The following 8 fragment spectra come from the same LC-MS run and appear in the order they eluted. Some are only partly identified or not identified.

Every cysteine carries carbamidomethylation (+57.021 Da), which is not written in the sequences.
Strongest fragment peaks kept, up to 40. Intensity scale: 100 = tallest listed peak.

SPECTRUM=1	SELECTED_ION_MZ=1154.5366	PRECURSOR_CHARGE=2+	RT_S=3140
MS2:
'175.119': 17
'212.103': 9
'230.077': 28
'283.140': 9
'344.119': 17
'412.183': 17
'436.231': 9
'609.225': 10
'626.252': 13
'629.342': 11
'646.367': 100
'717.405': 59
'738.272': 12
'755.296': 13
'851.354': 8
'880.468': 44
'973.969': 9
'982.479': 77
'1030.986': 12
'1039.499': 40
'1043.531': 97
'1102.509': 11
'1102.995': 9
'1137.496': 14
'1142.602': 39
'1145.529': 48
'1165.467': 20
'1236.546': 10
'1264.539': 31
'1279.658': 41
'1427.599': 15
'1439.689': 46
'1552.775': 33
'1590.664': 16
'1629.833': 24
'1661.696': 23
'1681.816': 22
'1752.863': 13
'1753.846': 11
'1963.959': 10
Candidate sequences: {"NDNPNAELCHVYYAPLNFR via the M+1 peak": "secure"}
Annotation:
y1: 175.119
y3: 436.231
y5: 646.367
y6: 717.405
y7: 880.468
y8: 1043.531
y9: 1142.602
y10: 1279.658
y11: 1439.689
y12: 1552.775
y13: 1681.816
y14: 1752.863
y16: 1963.959
y16^2+: 982.479
y17^2+: 1039.499
b2: 230.077
b3: 344.119
b6: 626.252
b7: 755.296
b10: 1165.467
b11: 1264.539
b12: 1427.599
b13: 1590.664
b14: 1661.696
y5-NH3: 629.342
y16-NH3^2+: 973.969
y17-NH3^2+: 1030.986
b6-NH3: 609.225
b7-NH3: 738.272
b8-NH3: 851.354
a11: 1236.546
parent-NH3^2+: 1145.529
internal NP: 212.103
internal PNA: 283.140
internal PNAE: 412.183

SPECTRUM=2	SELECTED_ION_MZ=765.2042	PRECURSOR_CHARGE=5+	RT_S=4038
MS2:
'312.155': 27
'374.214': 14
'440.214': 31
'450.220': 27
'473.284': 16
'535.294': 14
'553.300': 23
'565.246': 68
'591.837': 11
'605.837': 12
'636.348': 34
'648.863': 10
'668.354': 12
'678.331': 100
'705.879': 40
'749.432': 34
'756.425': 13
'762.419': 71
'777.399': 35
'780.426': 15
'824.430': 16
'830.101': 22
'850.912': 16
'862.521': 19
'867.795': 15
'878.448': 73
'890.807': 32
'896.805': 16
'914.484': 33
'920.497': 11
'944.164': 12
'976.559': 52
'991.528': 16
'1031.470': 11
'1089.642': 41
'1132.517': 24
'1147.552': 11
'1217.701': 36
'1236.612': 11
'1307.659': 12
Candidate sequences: {"AELPSHVVHVLNNLPTSVHPMSQLSAAITVLN(deam)SESK via the M+1 peak": "favoured"}
Annotation:
y4: 450.220
y5: 565.246
y6: 678.331
y7: 777.399
y8: 878.448
y9: 991.528
b10^2+: 535.294
b11^2+: 591.837
b12^2+: 648.863
b13^2+: 705.879
b14^2+: 762.419
b23^3+: 830.101
b24^3+: 867.795
b25^3+: 896.805
b27^3+: 944.164

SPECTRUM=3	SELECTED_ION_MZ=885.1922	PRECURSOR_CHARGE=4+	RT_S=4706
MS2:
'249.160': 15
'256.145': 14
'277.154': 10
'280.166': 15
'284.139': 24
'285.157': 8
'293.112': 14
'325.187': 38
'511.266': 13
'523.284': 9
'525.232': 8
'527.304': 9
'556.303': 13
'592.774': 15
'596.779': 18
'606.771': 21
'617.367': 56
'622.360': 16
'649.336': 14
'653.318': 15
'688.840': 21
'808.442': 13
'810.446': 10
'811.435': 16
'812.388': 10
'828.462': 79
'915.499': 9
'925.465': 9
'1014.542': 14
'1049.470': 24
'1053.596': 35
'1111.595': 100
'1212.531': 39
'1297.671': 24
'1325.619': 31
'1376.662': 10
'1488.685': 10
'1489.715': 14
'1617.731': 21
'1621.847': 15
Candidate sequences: {"YIETHQYNYIYEPSLPQVWPWPNPPYIK via the M+2 peak": "probable"}
Annotation:
y5: 617.367
y7: 828.462
y8: 1014.542
y9: 1111.595
y9^2+: 556.303
y10: 1297.671
y10^2+: 649.336
y13: 1621.847
y13^2+: 811.435
b2: 277.154
b8: 1049.470
b8^2+: 525.232
b9: 1212.531
b9^2+: 606.771
b10: 1325.619
b11: 1488.685
b12: 1617.731
a2: 249.160
internal WP-CO: 256.145
internal WP: 284.139
internal YE: 293.112
internal PQV: 325.187
internal PQVW: 511.266
internal PSLPQV: 622.360

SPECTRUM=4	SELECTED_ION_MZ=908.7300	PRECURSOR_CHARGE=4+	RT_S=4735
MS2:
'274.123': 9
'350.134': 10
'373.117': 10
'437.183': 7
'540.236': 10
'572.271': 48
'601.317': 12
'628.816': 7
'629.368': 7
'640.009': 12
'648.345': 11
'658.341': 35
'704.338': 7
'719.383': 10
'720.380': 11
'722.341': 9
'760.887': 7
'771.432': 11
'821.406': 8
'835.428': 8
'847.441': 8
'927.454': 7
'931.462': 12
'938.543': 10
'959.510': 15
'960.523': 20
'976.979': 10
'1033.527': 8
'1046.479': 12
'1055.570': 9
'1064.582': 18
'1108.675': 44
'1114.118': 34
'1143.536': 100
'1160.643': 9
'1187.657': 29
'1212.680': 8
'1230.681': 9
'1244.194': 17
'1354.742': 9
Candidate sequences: {"YTM(ox)KPVVSELENLLQRPIVFLPDCIGPEVEK via the M+2 peak": "probable"}
Annotation:
y5: 601.317
y6: 658.341
y7: 771.432
y8: 931.462
y9: 1046.479
y10: 1143.536
y10^2+: 572.271
y11^2+: 628.816
y18^2+: 1055.570
y23^2+: 1354.742
b7: 835.428
b12^2+: 704.338
b13^2+: 760.887
b16^2+: 959.510
b16^3+: 640.009
b18^2+: 1064.582
b19^2+: 1114.118
b20^2+: 1187.657
b21^2+: 1244.194
y20-NH3^2+: 1160.643
internal CI: 274.123
internal PDC: 373.117

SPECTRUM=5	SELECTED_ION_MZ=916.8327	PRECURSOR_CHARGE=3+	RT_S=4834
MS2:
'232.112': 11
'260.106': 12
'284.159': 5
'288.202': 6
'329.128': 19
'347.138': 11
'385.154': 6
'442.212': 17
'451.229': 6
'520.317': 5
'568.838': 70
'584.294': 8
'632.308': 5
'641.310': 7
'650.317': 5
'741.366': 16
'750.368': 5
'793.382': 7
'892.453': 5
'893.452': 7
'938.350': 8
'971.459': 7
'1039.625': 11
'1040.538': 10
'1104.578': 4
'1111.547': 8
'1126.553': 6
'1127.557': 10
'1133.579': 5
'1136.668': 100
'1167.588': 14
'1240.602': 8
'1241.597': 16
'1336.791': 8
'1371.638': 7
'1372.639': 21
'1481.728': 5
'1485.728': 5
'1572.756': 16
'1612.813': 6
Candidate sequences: {"FGEEAD(-h2o)GKVPVSTISIPPLGEILELR": "outside chance", "FGE(-h2o)EADGKVPVSTISIPPLGEILELR": "outside chance", "FGEE(-h2o)ADGKVPVSTISIPPLGEILELR": "outside chance"}
Too few site-determining ions to place the modification firmly.
Annotation (top candidate):
y2: 288.202
y9: 1039.625
y9^2+: 520.317
y10: 1136.668
y10^2+: 568.838
y12: 1336.791
b11: 1111.547
b13^2+: 650.317
b15^2+: 750.368
b16: 1612.813
b13-H2O^2+: 641.310
b15-H2O: 1481.728
b15-H2O^2+: 741.366
internal PVS: 284.159

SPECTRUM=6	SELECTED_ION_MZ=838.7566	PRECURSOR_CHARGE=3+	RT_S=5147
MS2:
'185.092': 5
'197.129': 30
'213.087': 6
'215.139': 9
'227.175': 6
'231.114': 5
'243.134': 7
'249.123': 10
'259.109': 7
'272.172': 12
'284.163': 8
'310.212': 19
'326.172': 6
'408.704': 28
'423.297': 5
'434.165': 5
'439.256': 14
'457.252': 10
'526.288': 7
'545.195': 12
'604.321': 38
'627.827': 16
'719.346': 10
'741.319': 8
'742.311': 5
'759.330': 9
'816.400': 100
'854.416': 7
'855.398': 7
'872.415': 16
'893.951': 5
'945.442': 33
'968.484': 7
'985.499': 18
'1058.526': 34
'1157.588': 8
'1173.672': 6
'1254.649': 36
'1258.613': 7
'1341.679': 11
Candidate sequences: {"EFGNDPVLIWSPVIEPDFGQPR via the M+2 peak": "secure"}
Annotation:
y2: 272.172
y4: 457.252
y5: 604.321
y6: 719.346
y7: 816.400
y7^2+: 408.704
y8: 945.442
y9: 1058.526
y10: 1157.588
y11: 1254.649
y11^2+: 627.827
y12: 1341.679
b7: 759.330
b8: 872.415
b9: 985.499
b11: 1258.613
b2-H2O: 259.109
b5-H2O: 545.195
b7-H2O: 741.319
b7-NH3: 742.311
a2: 249.123
internal SP: 185.092
internal PV: 197.129
internal DP: 213.087
internal IE-CO: 215.139
internal LI: 227.175
internal IE: 243.134
internal SPV: 284.163
internal PVL: 310.212
internal PVLI: 423.297
internal FGND: 434.165
internal PVIE: 439.256

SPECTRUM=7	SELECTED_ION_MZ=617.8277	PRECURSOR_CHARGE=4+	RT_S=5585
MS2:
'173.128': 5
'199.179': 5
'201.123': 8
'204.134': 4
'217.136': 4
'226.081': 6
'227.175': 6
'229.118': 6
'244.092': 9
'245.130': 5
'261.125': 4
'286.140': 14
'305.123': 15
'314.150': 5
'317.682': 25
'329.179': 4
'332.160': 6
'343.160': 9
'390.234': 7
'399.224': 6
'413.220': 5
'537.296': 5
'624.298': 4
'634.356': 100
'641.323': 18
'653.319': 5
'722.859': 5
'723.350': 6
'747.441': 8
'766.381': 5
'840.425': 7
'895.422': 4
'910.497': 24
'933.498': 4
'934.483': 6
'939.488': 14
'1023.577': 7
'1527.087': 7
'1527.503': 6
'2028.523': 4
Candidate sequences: {"N(deam)GILNQAQVVENYLYIPFSVGK via the M+1 peak": "probable"}
Annotation:
y2: 204.134
y4: 390.234
y6: 634.356
y6^2+: 317.682
y7: 747.441
y8: 910.497
y9: 1023.577
b3: 286.140
b4: 399.224
b6: 641.323
b8: 840.425
b9: 939.488
b6-NH3: 624.298
internal IL-CO: 199.179
internal VE-CO: 201.123
internal EN-H2O: 226.081
internal IL: 227.175
internal VE: 229.118
internal EN: 244.092
internal PF: 245.130
internal PFS-H2O: 314.150
internal PFS: 332.160
internal VEN: 343.160

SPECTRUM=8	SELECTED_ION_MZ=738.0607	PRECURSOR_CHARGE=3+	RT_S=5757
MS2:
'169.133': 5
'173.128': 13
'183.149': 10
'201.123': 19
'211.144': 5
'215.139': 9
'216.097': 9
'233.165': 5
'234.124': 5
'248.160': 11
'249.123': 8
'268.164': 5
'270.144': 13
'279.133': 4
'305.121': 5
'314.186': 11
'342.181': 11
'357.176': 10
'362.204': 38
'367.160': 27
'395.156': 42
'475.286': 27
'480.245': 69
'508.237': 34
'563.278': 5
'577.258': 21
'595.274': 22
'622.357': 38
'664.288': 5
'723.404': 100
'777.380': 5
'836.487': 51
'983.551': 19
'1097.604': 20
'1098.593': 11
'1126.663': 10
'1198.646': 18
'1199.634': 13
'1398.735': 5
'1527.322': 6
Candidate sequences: {"QEGPLSSLSLTNFLTFLNTK via the M+2 peak": "favoured", "Q(deam)EGPLSSLSLTNFLTFLNTK via the M+1 peak": "outside chance"}
Either deamidation, or the instrument picked a heavier isotope.
Annotation (top candidate):
y2: 248.160
y3: 362.204
y4: 475.286
y5: 622.357
y6: 723.404
y7: 836.487
y8: 983.551
y9: 1097.604
y10: 1198.646
b4-NH3: 395.156
b5-NH3: 508.237
b6-NH3: 595.274
internal LS-CO: 173.128
internal PL-CO: 183.149
internal LS: 201.123
internal PL: 211.144
internal LT: 215.139
internal TN: 216.097
internal TF: 249.123
internal GPL: 268.164

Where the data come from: The sample comes from Psylliodes chrysocephalus. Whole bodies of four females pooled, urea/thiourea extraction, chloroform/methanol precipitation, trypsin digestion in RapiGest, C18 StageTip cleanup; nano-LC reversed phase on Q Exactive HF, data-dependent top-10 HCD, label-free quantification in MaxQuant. The sample: material: whole body, adult females (pool of 4). The peptides result from digestion with trypsin. Ion dissociation was performed by HCD.